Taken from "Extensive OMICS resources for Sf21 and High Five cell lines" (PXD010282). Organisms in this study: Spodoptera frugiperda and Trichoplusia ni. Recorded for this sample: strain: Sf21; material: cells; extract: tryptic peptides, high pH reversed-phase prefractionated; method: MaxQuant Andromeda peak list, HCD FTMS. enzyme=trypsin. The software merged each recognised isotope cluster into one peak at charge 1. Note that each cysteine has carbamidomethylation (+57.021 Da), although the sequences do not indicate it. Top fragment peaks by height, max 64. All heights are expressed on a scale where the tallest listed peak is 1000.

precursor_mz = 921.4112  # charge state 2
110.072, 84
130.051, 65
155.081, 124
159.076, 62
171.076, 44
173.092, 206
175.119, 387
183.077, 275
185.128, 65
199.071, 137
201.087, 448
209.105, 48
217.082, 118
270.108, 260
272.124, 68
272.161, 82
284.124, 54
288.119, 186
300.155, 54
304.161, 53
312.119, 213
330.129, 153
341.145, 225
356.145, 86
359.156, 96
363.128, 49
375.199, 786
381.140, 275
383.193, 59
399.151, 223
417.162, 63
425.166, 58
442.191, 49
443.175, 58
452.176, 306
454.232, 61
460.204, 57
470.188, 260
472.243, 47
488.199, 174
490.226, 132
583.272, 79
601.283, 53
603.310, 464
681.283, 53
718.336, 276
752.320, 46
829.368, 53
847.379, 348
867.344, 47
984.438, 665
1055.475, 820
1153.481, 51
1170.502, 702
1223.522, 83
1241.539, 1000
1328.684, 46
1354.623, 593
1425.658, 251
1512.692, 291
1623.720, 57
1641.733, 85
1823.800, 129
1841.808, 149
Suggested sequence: EAESALADAHEDLDAER (99%)
Formula: C74H116N22O33
Monoisotopic mass: 1840.8075 Da
Precursor mass error: +0.2 ppm
Explained intensity: 85%
Neutral mass: 1840.808 Da
Assigned peaks: 110.072 [immonium H], 159.076 [internal SA], 173.092 [a2], 175.119 [y1], 183.077 [b2-H2O], 185.128 [internal AL], 199.071 [internal ES-H2O], 201.087 [b2], 209.105 [internal AH], 217.082 [internal ES], 270.108 [internal AES-H2O], 272.161 [internal SAL], 288.119 [internal AES], 300.155 [internal LAD], 304.161 [y2], 312.119 [b3-H2O], 330.129 [b3], 359.156 [internal AESA], 375.199 [y3], 399.151 [b4-H2O], 417.162 [b4], 460.204 [a5], 470.188 [b5-H2O], 488.199 [b5], 490.226 [y4], 583.272 [b6-H2O], 601.283 [b6], 603.310 [y5], 718.336 [y6], 829.368 [y7-H2O], 847.379 [y7], 984.438 [y8], 1055.475 [y9], 1153.481 [y10-NH3], 1170.502 [y10], 1223.522 [y11-H2O], 1241.539 [y11], 1354.623 [y12], 1425.658 [y13], 1512.692 [y14], 1623.720 [y15-H2O], 1641.733 [y15], 1841.808 [p]